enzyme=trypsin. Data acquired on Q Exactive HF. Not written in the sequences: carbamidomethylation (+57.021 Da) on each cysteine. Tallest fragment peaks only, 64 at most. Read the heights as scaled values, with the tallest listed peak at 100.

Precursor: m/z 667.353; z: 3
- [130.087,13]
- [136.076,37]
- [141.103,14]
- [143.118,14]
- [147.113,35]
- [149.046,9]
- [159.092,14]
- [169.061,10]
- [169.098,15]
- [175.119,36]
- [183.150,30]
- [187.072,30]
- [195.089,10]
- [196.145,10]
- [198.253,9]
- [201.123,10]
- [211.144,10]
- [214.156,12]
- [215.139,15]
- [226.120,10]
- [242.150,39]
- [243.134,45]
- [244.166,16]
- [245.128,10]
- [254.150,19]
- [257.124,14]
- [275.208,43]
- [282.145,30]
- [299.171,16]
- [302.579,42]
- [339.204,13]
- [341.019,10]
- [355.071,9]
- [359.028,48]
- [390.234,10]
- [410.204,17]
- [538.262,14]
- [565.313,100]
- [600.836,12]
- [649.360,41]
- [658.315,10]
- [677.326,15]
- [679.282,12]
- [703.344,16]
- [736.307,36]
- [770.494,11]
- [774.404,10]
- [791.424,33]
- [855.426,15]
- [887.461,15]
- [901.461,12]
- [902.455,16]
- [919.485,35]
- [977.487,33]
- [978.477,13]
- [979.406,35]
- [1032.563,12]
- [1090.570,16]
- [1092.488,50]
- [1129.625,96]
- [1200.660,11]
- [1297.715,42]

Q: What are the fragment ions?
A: 147.11 [y1]; 275.21 [y2]; 390.23 [y3]; 791.42 [y7]; 919.49 [y8]; 1032.56 [y9]; 1129.63 [y10]; 565.31 [y10++]; 1200.66 [y11]; 600.84 [y11++]; 1297.72 [y12]; 649.36 [y12++]; 187.07 [b2]; 703.34 [b6]; 130.09 [y1-NH3]; 774.40 [y7-NH3]; 902.46 [y8-NH3]; 169.06 [b2-H2O]; 282.15 [b3-H2O]; 410.20 [b4-H2O]; 538.26 [b5-H2O]; 141.10 [internal PA-CO]; 169.10 [internal PA]; 183.15 [internal PL-CO]; 201.12 [internal TV]; 211.14 [internal PL]; 214.16 [internal LQ-CO]; 242.15 [internal LQ]; 245.13 [internal FP]; 257.12 [internal QQ]; 299.17 [internal GLQ]; 339.20 [internal PLQ]

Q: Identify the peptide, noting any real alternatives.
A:
1) EGLQQFPAPLQNSTVDKK (prob. 0.99)

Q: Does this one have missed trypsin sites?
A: 1, C-terminal to K17.

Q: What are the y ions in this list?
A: y1, y2, y3, y7, y8, y9, y10, y11 and y12.